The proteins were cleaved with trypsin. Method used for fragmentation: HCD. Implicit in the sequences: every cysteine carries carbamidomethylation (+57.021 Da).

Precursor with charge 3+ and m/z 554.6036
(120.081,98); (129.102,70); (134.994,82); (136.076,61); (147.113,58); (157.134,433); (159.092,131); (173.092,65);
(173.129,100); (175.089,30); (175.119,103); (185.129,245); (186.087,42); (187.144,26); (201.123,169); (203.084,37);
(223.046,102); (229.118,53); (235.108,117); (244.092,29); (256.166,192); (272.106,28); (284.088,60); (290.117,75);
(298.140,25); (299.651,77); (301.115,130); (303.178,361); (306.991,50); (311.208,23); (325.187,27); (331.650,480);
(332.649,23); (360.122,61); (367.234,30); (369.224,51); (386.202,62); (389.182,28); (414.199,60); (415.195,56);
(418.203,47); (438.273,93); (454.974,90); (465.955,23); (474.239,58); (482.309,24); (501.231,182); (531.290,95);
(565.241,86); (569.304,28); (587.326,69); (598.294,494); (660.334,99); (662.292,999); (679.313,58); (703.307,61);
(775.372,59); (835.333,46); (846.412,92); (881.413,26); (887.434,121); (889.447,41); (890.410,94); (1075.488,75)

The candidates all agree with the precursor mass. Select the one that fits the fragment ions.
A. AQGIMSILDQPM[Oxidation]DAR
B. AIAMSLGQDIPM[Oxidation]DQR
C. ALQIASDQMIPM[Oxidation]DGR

Option: B; peptide: AIAMSLGQDIPM[Oxidation]DQR.

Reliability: firm
Annotated peaks:
- 157.13: a(2)
- 173.13: internal SL-CO
- 175.09: internal AM-CO
- 175.12: y(1)
- 185.13: b(2)
- 186.09: internal GQ
- 201.12: internal SL
- 203.08: internal AM
- 229.12: internal DI
- 244.09: internal QD
- 256.17: b(3)
- 272.11: internal AMS-H2O
- 290.12: internal AMS
- 299.65: y(5)-CH4SO++
- 301.12: internal GQD
- 303.18: y(2)
- 331.65: y(5)++
- 360.12: internal PM[Oxidation]D
- 386.20: internal SLGQ
- 414.20: internal LGQD
- 418.20: y(3)
- 474.24: b(5)
- 565.24: y(4)
- 587.33: b(6)
- 598.29: y(5)-CH4SO
- 662.29: y(5)
- 775.37: y(6)
- 887.43: b(9)
- 890.41: y(7)
- 1075.49: y(9)